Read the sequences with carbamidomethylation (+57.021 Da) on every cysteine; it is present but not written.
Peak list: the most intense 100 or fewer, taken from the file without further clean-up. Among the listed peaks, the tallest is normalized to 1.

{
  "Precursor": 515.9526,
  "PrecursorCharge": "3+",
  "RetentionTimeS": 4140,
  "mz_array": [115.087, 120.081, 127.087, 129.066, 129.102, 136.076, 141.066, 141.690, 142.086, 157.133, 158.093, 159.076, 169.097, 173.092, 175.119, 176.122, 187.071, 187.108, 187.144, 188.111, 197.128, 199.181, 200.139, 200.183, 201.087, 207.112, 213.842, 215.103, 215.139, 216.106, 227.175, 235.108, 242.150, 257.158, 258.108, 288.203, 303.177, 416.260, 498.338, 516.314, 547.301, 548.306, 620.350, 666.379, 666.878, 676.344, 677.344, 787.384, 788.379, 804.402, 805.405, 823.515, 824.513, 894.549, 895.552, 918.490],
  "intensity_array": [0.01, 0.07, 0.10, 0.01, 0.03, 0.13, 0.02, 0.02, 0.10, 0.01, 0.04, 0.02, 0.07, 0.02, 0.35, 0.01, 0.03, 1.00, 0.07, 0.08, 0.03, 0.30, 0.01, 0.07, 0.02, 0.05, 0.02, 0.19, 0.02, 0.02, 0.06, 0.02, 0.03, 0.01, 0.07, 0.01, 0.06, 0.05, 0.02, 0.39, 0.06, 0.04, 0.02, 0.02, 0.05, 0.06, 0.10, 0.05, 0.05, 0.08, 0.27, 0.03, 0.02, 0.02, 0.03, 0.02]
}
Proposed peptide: DVADAYASVRPLLR
Confidence: very likely
Also possible: none close
Chemical formula: C68H112N20O21
Monoisotopic mass: 1544.8311 Da
Intensity explained: 57%
Bond coverage: 4 of 13
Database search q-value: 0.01
From protein: Carboxylic ester hydrolase (F6W70_01800, A0AAD3ZYP7)
Position in protein: 487-500
Observed mass: 1544.836 Da
Order taken from the database: D1-V2, A3-R10, P11-L12
Assigned peaks:
- a2, 187.108
- y1, 175.119
- internal LL-CO, 199.181
- b2, 215.103
- immonium Y, 136.076
- a2 M+1, 188.111
- internal ADA, 258.108
- internal LL-CO M+1, 200.183
- internal LL, 227.175
- internal AY-CO, 207.112
- y1-NH3, 158.093
- internal AD, 187.071
- y7-NH3, 823.515
- y8-NH3 M+1, 895.552
- internal AS, 159.076
- y4, 498.338
- y8-NH3, 894.549
- internal AS-H2O, 141.066
- y12++, 666.379
- y7-NH3 M+1, 824.513
- b2 M+1, 216.106
- internal AY, 235.108
- y2, 288.203
- y1 M+1, 176.122

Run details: Origin (species): Microbacterium sp. Sample conditions: strain: HG3. The peptides come from proteins digested with trypsin. Instrument: Q Exactive HF.